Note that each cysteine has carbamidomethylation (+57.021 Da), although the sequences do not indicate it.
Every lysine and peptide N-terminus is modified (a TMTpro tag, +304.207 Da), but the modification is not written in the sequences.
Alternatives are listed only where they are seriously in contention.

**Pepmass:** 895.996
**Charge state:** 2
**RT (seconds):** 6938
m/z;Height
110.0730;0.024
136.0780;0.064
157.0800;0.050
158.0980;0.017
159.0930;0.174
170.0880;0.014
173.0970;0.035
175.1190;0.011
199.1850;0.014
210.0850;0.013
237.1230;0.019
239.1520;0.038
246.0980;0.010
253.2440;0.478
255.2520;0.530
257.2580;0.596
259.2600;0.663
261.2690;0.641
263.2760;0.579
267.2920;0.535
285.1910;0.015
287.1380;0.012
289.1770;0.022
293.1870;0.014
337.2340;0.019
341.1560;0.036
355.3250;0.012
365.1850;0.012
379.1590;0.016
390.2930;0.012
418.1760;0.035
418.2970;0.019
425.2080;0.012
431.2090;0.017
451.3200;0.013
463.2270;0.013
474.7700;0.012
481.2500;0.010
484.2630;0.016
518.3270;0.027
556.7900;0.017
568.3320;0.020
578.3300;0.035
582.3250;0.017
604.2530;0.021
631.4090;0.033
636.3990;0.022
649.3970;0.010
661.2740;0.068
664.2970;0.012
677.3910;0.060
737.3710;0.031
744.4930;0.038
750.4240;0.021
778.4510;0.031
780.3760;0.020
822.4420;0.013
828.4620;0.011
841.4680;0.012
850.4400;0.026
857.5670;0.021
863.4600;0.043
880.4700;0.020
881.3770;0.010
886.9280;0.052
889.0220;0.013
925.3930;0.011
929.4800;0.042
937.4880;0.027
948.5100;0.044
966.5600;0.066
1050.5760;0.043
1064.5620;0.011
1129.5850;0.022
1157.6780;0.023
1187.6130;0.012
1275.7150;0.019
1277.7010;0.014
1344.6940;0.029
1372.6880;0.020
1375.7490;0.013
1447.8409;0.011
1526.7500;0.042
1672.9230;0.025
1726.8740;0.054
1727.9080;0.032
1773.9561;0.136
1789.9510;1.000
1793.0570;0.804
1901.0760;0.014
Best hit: LQEFQNFEK
Reliability: weak
Measured neutral mass: 1789.977 Da
Labelled peaks: b1 418.2970; y1 451.3200; y4 841.4680; b6 1064.5620

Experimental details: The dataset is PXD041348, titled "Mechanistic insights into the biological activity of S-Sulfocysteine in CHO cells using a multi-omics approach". organism=Cricetulus griseus. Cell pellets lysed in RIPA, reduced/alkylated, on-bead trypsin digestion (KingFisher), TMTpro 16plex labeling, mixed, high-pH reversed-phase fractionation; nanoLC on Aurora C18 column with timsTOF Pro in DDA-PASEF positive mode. The peptides come from proteins digested with trypsin. MS/MS acquired on timsTOF Pro.